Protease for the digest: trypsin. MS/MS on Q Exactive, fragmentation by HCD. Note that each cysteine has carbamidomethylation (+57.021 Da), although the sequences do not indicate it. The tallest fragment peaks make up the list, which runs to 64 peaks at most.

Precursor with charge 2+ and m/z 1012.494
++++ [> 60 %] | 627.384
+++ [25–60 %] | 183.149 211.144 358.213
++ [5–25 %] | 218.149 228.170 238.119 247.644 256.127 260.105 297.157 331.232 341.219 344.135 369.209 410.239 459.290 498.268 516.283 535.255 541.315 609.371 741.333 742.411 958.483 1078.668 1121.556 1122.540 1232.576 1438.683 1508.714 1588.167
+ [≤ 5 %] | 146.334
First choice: ASPLFAGMQYSEDPAQIAK - very strong
Elemental formula: C90H138N22O29S
Matched intensity: 80%
Backbone bonds with an ion: 10 of 18
Neutral mass: 2022.973 Da
Specificity: one end was not made by the enzyme
Order not shown by the fragments: A1-P3, A6-Q9, S11-E12, P14-A15, A18-K19
Ions assigned:
ion	m/z
internal PL-CO	183.149
internal PL	211.144
y2	218.149
b3-H2O	238.119
b3	256.127
internal MQ	260.105
internal PAQ	297.157
y3	331.232
a4	341.219
internal PLF	358.213
b4	369.209
internal PAQI	410.239
y4	459.290
b5-H2O	498.268
b5	516.283
y6	627.384
y7	742.411
y9	958.483
y10	1121.556
y11-NH3	1232.576
y14	1508.714